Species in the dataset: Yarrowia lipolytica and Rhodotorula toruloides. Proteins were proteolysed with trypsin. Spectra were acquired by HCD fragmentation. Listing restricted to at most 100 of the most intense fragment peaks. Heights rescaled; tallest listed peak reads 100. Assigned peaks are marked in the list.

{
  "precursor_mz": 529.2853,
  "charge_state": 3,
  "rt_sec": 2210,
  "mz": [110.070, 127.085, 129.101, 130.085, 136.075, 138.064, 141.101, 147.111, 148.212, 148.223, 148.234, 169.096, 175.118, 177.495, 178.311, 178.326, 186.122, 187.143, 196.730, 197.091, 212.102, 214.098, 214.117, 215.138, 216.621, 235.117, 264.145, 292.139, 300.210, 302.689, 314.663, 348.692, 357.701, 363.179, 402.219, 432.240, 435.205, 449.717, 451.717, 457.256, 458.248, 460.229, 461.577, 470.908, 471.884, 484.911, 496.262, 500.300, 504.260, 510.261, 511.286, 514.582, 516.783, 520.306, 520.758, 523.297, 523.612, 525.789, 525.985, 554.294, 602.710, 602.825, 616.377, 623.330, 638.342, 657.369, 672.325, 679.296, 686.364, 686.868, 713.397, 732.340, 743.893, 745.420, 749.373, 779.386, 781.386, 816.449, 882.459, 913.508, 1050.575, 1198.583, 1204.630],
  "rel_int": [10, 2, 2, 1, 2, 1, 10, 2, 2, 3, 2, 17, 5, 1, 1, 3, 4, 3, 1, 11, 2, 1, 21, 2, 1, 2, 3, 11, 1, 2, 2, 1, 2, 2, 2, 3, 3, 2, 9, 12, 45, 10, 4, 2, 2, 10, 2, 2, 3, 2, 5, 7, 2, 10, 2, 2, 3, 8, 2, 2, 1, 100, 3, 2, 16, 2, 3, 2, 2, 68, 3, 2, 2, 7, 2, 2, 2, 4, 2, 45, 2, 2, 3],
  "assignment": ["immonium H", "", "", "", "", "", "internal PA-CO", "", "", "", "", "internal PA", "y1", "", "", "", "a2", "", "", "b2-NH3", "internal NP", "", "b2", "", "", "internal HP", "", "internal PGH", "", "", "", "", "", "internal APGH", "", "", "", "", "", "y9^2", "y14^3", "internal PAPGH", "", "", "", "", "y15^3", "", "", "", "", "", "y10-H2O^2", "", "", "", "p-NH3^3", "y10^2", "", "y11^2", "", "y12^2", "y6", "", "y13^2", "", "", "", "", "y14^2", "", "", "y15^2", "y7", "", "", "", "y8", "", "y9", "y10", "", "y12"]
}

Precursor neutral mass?
Multiplying (m/z − 1.00728) by 3 gives a neutral mass of 1584.834 Da.

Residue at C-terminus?
Arginine (R)

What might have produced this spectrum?
VNPAPGHPAEGSLAIR, probability 0.99